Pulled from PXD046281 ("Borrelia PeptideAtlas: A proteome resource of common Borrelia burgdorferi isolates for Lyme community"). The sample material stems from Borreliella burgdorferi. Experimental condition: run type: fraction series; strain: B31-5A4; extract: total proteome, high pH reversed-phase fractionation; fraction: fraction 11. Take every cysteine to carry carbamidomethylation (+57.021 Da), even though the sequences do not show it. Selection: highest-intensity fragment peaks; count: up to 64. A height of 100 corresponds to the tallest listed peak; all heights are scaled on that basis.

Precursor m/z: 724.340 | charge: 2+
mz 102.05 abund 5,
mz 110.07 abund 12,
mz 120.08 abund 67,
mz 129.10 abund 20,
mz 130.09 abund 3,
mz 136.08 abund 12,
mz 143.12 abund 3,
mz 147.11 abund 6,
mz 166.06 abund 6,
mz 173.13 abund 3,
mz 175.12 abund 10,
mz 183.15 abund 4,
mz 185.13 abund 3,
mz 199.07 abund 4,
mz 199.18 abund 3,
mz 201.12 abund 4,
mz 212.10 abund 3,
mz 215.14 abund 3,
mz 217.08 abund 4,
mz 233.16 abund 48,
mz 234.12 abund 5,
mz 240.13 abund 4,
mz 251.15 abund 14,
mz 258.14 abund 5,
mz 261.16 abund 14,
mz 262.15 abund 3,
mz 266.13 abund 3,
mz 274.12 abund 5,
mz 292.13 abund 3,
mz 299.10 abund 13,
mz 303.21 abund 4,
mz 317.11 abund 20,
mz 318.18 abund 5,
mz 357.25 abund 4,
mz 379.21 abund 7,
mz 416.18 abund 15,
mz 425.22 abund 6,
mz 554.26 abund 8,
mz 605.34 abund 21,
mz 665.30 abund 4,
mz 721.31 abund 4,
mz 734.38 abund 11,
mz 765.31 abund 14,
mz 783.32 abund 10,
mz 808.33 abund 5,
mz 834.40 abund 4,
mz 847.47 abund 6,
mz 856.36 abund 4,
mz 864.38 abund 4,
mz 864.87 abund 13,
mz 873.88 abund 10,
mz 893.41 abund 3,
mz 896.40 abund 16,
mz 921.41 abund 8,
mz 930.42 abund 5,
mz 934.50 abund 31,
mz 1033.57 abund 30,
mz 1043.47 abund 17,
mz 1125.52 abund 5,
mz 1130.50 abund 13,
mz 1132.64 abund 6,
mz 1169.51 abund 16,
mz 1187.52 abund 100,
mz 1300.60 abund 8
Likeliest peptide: not identified
Measured neutral mass: 1446.665 Da